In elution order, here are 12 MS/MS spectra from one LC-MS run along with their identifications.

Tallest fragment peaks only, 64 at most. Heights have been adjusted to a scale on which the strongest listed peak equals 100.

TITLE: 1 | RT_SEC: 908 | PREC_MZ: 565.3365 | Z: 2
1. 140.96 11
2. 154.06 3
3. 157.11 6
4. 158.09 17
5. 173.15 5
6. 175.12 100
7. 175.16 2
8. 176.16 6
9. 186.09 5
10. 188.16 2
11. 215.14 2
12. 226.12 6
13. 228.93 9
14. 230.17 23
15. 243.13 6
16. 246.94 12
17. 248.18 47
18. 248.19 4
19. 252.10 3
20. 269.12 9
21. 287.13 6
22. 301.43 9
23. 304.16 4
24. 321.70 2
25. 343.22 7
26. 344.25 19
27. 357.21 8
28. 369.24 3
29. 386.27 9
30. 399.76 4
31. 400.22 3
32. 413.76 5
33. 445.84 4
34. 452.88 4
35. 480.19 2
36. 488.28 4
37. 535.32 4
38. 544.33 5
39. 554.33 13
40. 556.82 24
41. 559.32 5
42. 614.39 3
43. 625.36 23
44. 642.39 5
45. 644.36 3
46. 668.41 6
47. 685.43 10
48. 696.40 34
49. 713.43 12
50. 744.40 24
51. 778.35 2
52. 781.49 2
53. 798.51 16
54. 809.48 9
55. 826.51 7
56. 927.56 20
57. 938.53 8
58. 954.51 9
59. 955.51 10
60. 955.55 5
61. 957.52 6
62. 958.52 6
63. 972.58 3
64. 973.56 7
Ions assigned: 175.12 y1 +R, 304.16 y2 +E, 488.28 y4 +AL, 559.32 y5 +A, 744.40 y7 +GQ, 386.27 b1 +[+229.1629]-R, 642.39 b4 +GQA, 321.70 b4++, 713.43 b5 +A, 357.21 b5++, 826.51 b6 +L, 413.76 b6++, 955.55 b7 +E, 157.11 y1-H2O, 158.09 y1-NH3, 287.13 y2-NH3, 400.22 y3-NH3, 554.33 b3-NH3, 625.36 b4-NH3, 696.40 b5-NH3, 809.48 b6-NH3, 938.53 b7-NH3, 614.39 a4, 685.43 a5, 798.51 a6, 927.56 a7, 556.82 precursor-NH3++, 186.09 int. GQ, 215.14 int. LE-CO, 243.13 int. LE, 230.17 whole tag
Matches:
- [+229.1629]-RGQAALER, 0.99

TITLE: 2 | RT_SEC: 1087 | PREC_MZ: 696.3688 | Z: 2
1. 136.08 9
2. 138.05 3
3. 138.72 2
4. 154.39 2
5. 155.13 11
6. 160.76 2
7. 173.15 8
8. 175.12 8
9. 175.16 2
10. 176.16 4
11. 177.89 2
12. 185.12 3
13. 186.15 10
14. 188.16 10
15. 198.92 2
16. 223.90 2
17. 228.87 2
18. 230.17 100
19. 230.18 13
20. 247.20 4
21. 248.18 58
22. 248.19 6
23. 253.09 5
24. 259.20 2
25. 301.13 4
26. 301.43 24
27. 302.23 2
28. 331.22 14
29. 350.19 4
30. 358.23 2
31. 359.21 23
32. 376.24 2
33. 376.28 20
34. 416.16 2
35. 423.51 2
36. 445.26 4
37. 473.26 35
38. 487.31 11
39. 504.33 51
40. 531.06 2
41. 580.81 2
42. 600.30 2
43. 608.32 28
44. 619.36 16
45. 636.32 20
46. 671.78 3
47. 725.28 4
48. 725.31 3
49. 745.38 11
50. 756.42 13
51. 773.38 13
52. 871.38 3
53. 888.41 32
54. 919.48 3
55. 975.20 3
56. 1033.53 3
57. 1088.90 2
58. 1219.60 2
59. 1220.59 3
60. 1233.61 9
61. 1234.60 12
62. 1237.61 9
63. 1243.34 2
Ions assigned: 376.28 y1 +K[+229.1629], 504.33 y2 +Q, 619.36 y3 +D, 756.42 y4 +H, 919.48 y5 +Y, 1033.53 y6 +N, 359.21 b1 +[+229.1629]-E, 473.26 b2 +N, 636.32 b3 +Y, 773.38 b4 +H, 888.41 b5 +D, 487.31 y2-NH3, 871.38 b5-NH3, 331.22 a1, 445.26 a2, 608.32 a3, 745.38 a4, 253.09 int. HD, 301.13 int. YH, 416.16 int. YHD, 136.08 Y immonium, 230.17 whole tag
Matches:
- [+229.1629]-ENYHDQK[+229.1629], 0.99

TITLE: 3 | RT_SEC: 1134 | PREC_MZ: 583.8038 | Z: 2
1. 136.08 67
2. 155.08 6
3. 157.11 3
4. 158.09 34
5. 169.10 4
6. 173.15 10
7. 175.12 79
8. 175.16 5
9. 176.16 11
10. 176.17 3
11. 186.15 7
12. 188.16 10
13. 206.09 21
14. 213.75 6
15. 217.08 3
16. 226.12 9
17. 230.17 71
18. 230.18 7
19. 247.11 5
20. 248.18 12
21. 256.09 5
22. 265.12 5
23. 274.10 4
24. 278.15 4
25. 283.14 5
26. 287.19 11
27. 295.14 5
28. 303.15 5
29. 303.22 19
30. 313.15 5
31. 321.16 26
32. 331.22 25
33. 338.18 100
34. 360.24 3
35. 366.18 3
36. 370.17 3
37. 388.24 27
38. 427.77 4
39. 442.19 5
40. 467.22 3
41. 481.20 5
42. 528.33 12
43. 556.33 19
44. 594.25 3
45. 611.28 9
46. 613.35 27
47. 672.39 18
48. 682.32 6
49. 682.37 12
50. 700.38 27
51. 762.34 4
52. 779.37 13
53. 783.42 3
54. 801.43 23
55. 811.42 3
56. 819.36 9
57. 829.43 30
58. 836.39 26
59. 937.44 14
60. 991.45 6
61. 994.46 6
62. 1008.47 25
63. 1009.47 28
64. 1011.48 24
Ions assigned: 175.12 y1 +R, 338.18 y2 +Y, 467.22 y3 +E, 611.28 y5 +GS, 682.32 y6 +A, 779.37 y7 +P, 836.39 y8 +G, 331.22 b1 +[+229.1629]-T, 388.24 b2 +G, 556.33 b4 +PA, 613.35 b5 +G, 700.38 b6 +S, 829.43 b7 +E, 157.11 y1-H2O, 158.09 y1-NH3, 321.16 y2-NH3, 594.25 y5-NH3, 762.34 y7-NH3, 819.36 y8-NH3, 682.37 b6-H2O, 811.42 b7-H2O, 303.22 a1, 360.24 a2, 528.33 a4, 672.39 a6, 801.43 a7, 155.08 int. GP, 169.10 int. PA, 217.08 int. SE, 226.12 int. GPA, 256.09 int. GSE-H2O, 274.10 int. GSE, 283.14 int. GPAG, 313.15 int. PAGS, 442.19 int. PAGSE, 136.08 Y immonium, 230.17 whole tag
Matches:
- [+229.1629]-TGPAGSEYR, 0.99

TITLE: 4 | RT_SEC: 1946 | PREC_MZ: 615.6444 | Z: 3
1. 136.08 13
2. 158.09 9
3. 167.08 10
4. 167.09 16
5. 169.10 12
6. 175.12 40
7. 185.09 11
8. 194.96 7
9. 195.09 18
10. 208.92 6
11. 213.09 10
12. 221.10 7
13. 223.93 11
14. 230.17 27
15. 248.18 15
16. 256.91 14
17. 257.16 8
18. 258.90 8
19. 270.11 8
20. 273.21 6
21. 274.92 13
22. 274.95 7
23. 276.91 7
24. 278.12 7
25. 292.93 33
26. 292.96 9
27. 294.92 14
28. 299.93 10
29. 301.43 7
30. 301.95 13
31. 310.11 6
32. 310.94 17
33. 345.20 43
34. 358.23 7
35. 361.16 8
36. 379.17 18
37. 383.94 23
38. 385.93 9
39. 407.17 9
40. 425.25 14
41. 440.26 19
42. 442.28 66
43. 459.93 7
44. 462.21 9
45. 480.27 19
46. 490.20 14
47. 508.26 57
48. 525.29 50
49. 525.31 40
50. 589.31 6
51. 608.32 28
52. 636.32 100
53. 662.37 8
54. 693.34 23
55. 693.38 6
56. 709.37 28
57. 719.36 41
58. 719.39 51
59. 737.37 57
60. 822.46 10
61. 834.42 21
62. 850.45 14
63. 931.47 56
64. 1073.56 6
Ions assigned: 175.12 y1 +R, 442.28 y4 +PAV, 589.31 y5 +M[+15.9949], 345.20 b1 +[+229.1629]-D, 508.26 b2 +Y, 636.32 b3 +Q, 737.37 b4 +T, 850.45 b5 +L, 158.09 y1-NH3, 257.16 y2-NH3, 425.25 y4-NH3, 525.31 y5-CH4SO, 662.37 y6-CH4SO, 719.39 y7-CH4SO, 834.42 y8-CH4SO, 931.47 y9-CH4SO, 719.36 b4-H2O, 480.27 a2, 608.32 a3, 709.37 a4, 822.46 a5, 167.09 int. GH-CO, 169.10 int. PA, 185.09 int. PD-CO, 195.09 int. GH, 213.09 int. PD, 270.11 int. PDG, 310.11 int. DGH, 407.17 int. PDGH, 136.08 Y immonium, 230.17 whole tag
Matches:
- [+229.1629]-DYQTLPDGHM[+15.9949]PAVR, 0.99

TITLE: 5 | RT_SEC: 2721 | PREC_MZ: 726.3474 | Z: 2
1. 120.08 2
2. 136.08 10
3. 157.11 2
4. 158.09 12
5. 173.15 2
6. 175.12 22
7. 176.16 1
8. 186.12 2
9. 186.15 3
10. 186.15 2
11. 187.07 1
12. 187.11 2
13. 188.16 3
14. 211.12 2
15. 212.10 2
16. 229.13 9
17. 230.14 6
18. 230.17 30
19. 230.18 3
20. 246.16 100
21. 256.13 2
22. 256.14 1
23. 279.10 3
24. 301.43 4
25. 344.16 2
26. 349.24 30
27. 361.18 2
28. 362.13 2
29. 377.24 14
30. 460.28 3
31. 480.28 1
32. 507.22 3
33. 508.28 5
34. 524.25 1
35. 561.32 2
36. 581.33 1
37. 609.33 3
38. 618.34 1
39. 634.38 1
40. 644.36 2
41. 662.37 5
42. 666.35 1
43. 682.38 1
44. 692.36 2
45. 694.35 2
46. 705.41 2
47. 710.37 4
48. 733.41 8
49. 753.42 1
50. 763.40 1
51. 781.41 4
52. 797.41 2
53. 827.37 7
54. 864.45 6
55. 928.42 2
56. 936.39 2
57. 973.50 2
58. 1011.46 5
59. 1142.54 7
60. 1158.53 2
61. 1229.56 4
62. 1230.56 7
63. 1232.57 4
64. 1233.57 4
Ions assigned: 175.12 y1 +R, 246.16 y2 +A, 361.18 y3 +D, 524.25 y4 +Y, 377.24 b1 +[+229.1629]-F, 508.28 b2 +M, 609.33 b3 +T, 710.37 b4 +T, 781.41 b5 +A, 157.11 y1-H2O, 158.09 y1-NH3, 229.13 y2-NH3, 344.16 y3-NH3, 507.22 y4-NH3, 1011.46 y9-CH4SO, 692.36 b4-H2O, 763.40 b5-H2O, 864.45 b6-CH4SO, 1142.54 b8-CH4SO, 349.24 a1, 480.28 a2, 581.33 a3, 682.38 a4, 753.42 a5, 694.35 precursor-CH4SO++, 187.07 int. DA, 279.10 int. YD, 120.08 F immonium, 136.08 Y immonium, 230.17 whole tag
Matches:
- [+229.1629]-FMTTAM[+15.9949]YDAR, 0.99

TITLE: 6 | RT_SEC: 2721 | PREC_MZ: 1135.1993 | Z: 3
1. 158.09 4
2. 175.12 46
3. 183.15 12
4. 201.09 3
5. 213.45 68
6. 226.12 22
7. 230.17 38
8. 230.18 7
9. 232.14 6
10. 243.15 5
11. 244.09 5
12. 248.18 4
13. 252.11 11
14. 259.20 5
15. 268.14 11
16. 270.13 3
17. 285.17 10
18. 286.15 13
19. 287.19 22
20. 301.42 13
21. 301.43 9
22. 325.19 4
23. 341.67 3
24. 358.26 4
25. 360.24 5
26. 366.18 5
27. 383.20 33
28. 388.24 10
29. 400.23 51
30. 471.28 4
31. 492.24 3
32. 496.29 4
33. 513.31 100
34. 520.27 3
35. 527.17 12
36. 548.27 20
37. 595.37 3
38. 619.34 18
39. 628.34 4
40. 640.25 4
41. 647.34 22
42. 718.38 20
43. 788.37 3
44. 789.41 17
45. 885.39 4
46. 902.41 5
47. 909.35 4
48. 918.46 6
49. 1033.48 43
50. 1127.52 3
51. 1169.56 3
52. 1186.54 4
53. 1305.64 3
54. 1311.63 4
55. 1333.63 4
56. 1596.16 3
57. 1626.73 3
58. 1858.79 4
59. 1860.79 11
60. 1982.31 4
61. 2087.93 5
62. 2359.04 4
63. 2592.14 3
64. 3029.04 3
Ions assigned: 175.12 y1 +R, 400.23 y3 +PQ, 513.31 y4 +I, 628.34 y5 +D, 788.37 y6 +C[+57.0215], 902.41 y7 +N, 287.19 b1 +[+229.1629]-G, 388.24 b2 +T, 548.27 b3 +C[+57.0215], 647.34 b4 +V, 718.38 b5 +A, 789.41 b6 +A, 918.46 b7 +E, 1033.48 b8 +D, 158.09 y1-NH3, 285.17 y2-H2O, 286.15 y2-NH3, 383.20 y3-NH3, 496.29 y4-NH3, 885.39 y7-NH3, 1858.79 y15-H2O, 259.20 a1, 360.24 a2, 520.27 a3, 619.34 a4, 201.09 int. AE, 226.12 int. PQ, 244.09 int. DQ, 252.11 int. HN, 325.19 int. PIN, 527.17 int. HNC[+57.0215]D, 230.17 whole tag
Matches:
- [+229.1629]-GTC[+57.0215]VAAEDQRPINYC[+57.0215]ETGLHNC[+57.0215]DIPQR, 0.99

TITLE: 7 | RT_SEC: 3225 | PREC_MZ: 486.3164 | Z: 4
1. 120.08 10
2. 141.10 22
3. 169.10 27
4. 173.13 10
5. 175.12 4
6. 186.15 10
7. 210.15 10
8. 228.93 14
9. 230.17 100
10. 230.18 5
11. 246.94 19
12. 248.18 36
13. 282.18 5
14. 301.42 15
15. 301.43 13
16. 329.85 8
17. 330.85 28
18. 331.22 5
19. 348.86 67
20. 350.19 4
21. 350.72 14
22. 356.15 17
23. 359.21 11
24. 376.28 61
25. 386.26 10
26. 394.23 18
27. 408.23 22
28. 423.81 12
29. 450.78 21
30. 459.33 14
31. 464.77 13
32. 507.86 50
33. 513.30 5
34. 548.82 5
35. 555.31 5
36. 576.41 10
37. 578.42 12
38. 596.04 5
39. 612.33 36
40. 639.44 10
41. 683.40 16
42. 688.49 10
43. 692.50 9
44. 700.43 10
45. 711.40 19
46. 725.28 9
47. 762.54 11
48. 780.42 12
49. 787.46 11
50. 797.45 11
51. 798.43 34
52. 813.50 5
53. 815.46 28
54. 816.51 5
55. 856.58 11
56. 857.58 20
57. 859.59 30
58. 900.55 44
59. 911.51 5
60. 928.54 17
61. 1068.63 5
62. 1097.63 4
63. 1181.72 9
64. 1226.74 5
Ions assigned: 376.28 y1 +K[+229.1629], 423.81 y3++ +LK[+229.1629], 459.33 y4++ +A, 507.86 y5++ +P, 359.21 b1 +[+229.1629]-E, 815.46 b6, 408.23 b6++, 928.54 b7 +L, 464.77 b7++, 513.30 b8++ +P, 548.82 b9++ +A, 555.31 b3-NH3, 612.33 b4-NH3, 711.40 b5-NH3, 797.45 b6-H2O, 798.43 b6-NH3, 911.51 b7-NH3, 331.22 a1, 787.46 a6, 900.55 a7, 282.18 int. LPA, 639.44 int. PALK[+229.1629], 230.17 whole tag
Matches:
- [+229.1629]-ERGGVSLPALK[+229.1629]K[+229.1629], 0.99

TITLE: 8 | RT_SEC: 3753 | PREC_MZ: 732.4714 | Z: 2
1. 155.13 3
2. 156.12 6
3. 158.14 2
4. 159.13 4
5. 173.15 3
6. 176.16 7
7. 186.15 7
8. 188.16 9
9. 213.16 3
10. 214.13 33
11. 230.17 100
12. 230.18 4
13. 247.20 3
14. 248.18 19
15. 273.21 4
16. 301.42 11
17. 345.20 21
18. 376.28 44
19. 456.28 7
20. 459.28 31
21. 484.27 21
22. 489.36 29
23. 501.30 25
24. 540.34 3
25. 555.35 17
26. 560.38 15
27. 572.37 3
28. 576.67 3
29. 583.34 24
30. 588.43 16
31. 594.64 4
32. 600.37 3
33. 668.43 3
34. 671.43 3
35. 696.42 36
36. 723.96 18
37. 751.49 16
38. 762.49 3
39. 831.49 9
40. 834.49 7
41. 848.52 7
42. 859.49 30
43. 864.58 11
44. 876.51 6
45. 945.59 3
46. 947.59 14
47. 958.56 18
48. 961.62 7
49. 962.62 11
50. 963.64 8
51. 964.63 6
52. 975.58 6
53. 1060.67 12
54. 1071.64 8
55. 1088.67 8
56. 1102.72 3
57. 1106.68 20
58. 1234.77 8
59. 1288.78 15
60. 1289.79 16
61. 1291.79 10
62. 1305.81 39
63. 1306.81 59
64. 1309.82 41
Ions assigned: 376.28 y1 +K[+229.1629], 489.36 y2 +L, 588.43 y3 +V, 751.49 y4 +Y, 864.58 y5 +L, 963.64 y6 +V, 560.38 y7++ +R, 345.20 b1 +[+229.1629]-D, 501.30 b2 +R, 600.37 b3 +V, 876.51 b5 +LY, 975.58 b6 +V, 1088.67 b7 +L, 1102.72 y7-NH3, 484.27 b2-NH3, 583.34 b3-NH3, 696.42 b4-NH3, 859.49 b5-NH3, 958.56 b6-NH3, 1071.64 b7-NH3, 572.37 a3, 848.52 a5, 947.59 a6, 1060.67 a7, 723.96 precursor-NH3++, 230.17 whole tag
Matches:
- [+229.1629]-DRVLYVLK[+229.1629], 0.99

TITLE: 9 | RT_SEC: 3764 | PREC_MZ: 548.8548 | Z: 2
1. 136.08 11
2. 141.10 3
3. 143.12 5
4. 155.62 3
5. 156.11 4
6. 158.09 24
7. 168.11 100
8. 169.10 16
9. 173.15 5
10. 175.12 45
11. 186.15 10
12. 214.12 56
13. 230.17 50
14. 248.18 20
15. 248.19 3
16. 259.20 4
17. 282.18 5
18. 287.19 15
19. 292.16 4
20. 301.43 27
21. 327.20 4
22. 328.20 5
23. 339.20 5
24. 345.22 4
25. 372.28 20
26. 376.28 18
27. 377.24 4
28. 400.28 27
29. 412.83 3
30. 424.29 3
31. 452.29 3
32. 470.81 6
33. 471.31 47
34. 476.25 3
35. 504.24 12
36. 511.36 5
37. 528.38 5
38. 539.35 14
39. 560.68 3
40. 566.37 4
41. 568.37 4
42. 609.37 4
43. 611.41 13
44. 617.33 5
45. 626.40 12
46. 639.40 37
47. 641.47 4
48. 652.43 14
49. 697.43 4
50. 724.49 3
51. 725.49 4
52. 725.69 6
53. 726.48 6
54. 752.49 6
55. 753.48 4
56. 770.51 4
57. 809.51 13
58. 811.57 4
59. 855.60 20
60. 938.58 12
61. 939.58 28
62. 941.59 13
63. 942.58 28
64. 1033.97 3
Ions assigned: 175.12 y1 +R, 345.22 y3 +GL, 626.40 y6 +PAL, 697.43 y7 +A, 287.19 b1 +[+229.1629]-G, 400.28 b2 +L, 471.31 b3 +A, 568.37 b4 +P, 639.40 b5 +A, 752.49 b6 +L, 809.51 b7 +G, 158.09 y1-NH3, 328.20 y3-NH3, 609.37 y6-NH3, 259.20 a1, 372.28 a2, 611.41 a5, 724.49 a6, 282.18 int. LAP, 339.20 int. PALG, 452.29 int. PALGL, 230.17 whole tag
Matches:
- [+229.1629]-GLAPALGLR, 0.99

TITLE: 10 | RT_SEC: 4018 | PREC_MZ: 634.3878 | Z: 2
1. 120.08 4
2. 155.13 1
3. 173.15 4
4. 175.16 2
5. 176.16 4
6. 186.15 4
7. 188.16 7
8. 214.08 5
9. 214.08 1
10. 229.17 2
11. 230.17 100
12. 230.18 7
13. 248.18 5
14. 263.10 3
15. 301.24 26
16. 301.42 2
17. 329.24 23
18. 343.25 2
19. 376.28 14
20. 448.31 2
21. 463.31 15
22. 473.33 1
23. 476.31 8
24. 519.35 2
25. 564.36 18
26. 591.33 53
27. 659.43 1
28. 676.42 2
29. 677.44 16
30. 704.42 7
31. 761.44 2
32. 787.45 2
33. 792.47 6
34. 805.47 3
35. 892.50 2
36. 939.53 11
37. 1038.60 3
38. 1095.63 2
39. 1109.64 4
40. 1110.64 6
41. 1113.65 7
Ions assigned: 376.28 y1 +K[+229.1629], 463.31 y2 +S, 564.36 y3 +T, 677.44 y4 +I, 792.47 y5 +D, 939.53 y6 +F, 329.24 b1 +[+229.1629]-V, 476.31 b2 +F, 591.33 b3 +D, 704.42 b4 +I, 805.47 b5 +T, 892.50 b6 +S, 659.43 y4-H2O, 787.45 b5-H2O, 301.24 a1, 448.31 a2, 676.42 a4, 263.10 int. FD, 120.08 F immonium, 230.17 whole tag
Matches:
- [+229.1629]-VFDITSK[+229.1629], 0.99

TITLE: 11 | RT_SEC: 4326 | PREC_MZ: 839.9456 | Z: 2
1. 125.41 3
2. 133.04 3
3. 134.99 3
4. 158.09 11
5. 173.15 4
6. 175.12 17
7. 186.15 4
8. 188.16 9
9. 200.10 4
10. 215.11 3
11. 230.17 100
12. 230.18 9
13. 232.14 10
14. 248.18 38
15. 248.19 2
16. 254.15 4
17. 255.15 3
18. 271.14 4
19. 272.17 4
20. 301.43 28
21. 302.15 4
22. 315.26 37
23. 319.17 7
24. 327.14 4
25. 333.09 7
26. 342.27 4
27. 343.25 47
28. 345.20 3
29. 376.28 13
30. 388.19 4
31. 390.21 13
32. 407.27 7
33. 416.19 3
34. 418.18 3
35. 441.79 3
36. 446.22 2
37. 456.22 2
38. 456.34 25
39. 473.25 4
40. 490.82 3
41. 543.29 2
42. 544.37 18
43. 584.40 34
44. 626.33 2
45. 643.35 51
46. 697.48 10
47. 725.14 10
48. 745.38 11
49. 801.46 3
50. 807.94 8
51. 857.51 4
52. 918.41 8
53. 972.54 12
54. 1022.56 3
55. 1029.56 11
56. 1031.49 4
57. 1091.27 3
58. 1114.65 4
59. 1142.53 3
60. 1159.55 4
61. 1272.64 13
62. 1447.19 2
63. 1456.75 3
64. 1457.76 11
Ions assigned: 175.12 y1 +R, 232.14 y2 +G, 319.17 y3 +S, 390.21 y4 +A, 343.25 b1 +[+229.1629]-I, 456.34 b2 +I, 584.40 b3 +Q, 697.48 b4 +L, 857.51 b5 +C[+57.0215], 972.54 b6 +D, 1029.56 b7 +G, 158.09 y1-NH3, 215.11 y2-NH3, 302.15 y3-NH3, 473.25 y5-CH4SO, 643.35 y7-CH4SO, 918.41 y9-CH4SO, 1031.49 y10-CH4SO, 1159.55 y11-CH4SO, 1272.64 y12-CH4SO, 315.26 a1, 807.94 precursor-CH4SO++, 333.09 int. C[+57.0215]DG, 133.04 C(cam) immonium, 230.17 whole tag
Matches:
- [+229.1629]-IIQLC[+57.0215]DGIM[+15.9949]ASGR, 0.99

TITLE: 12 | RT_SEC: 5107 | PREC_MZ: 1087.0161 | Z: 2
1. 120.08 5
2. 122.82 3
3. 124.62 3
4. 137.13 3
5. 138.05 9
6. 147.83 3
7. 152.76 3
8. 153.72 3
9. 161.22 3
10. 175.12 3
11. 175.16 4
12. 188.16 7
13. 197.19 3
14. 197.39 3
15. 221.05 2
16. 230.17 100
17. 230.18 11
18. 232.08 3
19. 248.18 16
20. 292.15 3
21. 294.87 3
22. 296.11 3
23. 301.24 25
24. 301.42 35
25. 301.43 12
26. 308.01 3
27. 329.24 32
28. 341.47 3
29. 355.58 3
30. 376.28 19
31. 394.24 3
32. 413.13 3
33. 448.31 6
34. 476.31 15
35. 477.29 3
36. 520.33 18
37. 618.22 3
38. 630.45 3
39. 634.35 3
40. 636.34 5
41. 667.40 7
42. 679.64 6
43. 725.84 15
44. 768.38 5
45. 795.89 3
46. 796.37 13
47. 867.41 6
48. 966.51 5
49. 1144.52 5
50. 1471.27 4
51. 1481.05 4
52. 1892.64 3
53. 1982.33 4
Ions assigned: 376.28 y1 +K[+229.1629], 520.33 y3 +GS, 667.40 y4 +F, 329.24 b1 +[+229.1629]-V, 476.31 b2 +F, 636.34 b3 +C[+57.0215], 796.37 b4 +C[+57.0215], 867.41 b5 +A, 966.51 y7-CH4SO, 301.24 a1, 448.31 a2, 768.38 a4, 120.08 F immonium, 230.17 whole tag
Matches:
- [+229.1629]-VFC[+57.0215]C[+57.0215]AFEESM[+15.9949]FGSK[+229.1629], 0.99

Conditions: The sample under study is from Mus musculus. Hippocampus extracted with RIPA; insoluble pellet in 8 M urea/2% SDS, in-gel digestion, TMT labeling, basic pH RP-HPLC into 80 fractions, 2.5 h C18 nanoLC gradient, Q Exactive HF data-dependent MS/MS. Recorded for this sample: run type: fraction series; material: hippocampus; time: 12 months of age; extract: RIPA-insoluble fraction (8 M urea, 2% SDS); tmt mix: wild type and N40K transgenic; fraction: 25. Digested with trypsin. Fragmentation by HCD; spectra measured on Q Exactive HF.